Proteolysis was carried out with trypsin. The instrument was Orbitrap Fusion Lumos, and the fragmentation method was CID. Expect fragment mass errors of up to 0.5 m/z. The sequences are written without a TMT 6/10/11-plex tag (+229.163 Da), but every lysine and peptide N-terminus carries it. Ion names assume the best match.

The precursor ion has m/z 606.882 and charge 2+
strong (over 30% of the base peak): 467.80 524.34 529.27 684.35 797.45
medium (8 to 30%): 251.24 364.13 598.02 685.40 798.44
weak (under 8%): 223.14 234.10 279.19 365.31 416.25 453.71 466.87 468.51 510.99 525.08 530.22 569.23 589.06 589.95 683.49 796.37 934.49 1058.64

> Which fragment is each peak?
y2 +IF at 279.19 | y3 +H at 416.25 | y4 +I at 529.27 | b4 at 684.35 | b5 +I at 797.45 | b6 +H at 934.49 | b6(2+) at 467.80 | b7(2+) +I at 524.34 | precursor-18(2+) at 598.02 | y4+i at 530.22 | b4+i at 685.40 | b5+i at 798.44

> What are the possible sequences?
ILLDIHIF (99%)